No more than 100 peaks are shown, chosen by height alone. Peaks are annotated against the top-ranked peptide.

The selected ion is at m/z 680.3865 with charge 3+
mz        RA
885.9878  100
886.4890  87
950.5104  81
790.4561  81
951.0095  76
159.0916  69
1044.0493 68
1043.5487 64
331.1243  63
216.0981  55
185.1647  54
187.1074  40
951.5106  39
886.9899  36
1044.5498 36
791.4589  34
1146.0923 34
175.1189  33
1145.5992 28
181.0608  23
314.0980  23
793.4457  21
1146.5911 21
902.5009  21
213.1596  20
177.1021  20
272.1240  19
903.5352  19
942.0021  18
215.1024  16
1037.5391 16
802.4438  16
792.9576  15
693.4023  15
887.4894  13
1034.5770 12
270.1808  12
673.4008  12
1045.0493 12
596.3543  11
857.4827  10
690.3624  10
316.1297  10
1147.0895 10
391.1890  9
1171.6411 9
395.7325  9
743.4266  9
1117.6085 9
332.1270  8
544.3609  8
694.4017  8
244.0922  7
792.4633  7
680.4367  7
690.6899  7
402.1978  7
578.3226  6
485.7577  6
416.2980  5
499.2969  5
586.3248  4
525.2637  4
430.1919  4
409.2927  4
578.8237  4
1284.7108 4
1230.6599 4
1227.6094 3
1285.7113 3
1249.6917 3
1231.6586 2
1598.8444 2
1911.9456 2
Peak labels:
175.1189	y1
185.1647	a2
213.1596	b2
270.1808	b3
395.7325	y7^2
499.2969	y4
586.3248	y10^2
596.3543	y5
693.4023	y6
694.4017	y6 M+1
790.4561	y7
791.4589	y7 M+1
792.4633	y7 M+2
903.5352	y8
1034.5770	y9
1171.6411	y10
1249.6917	b12
1284.7108	y11
1285.7113	y11 M+1
Match: LVGLDGTVIHMLPPPPVQR (confidence 0.99)
Molecular formula: C93H155N25O24S | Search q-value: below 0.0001 | Source protein: Inactive tyrosine-protein kinase PEAK1 (Peak1, Q69Z38) | Observed mass: 2038.138 Da | Order taken from the database: L1-V2, L4-V8, P16-Q18
Further peaks fit a co-eluting peptide: SQDVGFWEGEVVRELSVEEQIKR, 4+, precursor 680.60. Ions: b2 216.0981, b3 331.1243, y3 416.2980, b4 430.1919, y5 673.4008, y6 802.4438, y10 1230.6599

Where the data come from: The sample is from Mus musculus. The study asks how the Xist-binding protein SPEN mediates gene silencing during X-chromosome loss of activity in mouse embryos and embryonic stem cells. Proteomics after GFP-trap pull-down from nuclear extracts was used to identify protein partners of SPEN's SPOC domain. Sample details: material: nuclear extract; extract: GFP-trap immunoprecipitate. Enzyme: trypsin. Tandem mass spectra were obtained on Q Exactive HF-X by means of HCD fragmentation.